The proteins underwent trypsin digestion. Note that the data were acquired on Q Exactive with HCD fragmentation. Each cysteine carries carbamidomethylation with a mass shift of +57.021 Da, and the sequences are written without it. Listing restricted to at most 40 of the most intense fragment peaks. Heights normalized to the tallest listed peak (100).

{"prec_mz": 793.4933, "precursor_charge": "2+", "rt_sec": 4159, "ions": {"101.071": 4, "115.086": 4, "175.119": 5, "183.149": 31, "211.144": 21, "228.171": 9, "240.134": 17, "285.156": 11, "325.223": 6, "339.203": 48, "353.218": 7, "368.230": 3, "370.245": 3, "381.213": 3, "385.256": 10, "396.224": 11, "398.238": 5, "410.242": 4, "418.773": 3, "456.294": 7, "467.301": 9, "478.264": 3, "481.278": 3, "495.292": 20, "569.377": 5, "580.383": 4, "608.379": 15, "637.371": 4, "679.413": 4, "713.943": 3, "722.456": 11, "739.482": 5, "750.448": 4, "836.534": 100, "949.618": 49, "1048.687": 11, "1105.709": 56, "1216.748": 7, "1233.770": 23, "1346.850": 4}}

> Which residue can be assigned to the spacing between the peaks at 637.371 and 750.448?
For a gap of 113.077, the match is leucine or isoleucine (L/I), with residue mass 113.084.

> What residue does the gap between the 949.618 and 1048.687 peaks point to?
The observed gap, 99.069, agrees with the residue mass of valine (V), 99.068.

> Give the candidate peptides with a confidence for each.
AAPLQGVLPGLLAPLR
Est. probability: 0.99

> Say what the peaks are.
imm Q (101.071); a2 (115.086); y1 (175.119); int(PL-CO) (183.149); int(PL) (211.144); b3 (240.134); int(QGV) (285.156); a4 (325.223); int(PLQ) (339.203); b4 (353.218); y3-NH3 (368.230); y3 (385.256); int(PLQG) (396.224); int(LQGV) (398.238); int(APLQ) (410.242); y8^2 (418.773); y4 (456.294); b5 (481.278); int(PLQGV) (495.292); y5 (569.377); int(PLQGVL) (608.379); b7 (637.371); y14-NH3^2 (713.943); y14^2 (722.456); y7 (739.482); b8 (750.448); y8 (836.534); y9 (949.618); y10 (1048.687); y11 (1105.709); y12-NH3 (1216.748); y12 (1233.770); y13 (1346.850)

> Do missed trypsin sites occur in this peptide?
Missed cleavages: none.

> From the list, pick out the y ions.
y1, y3, y4, y5, y7, y8, y9, y10, y11, y12, y13 and y14.

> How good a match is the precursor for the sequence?
The error is +0.3 ppm, given a calculated m/z of 793.4931.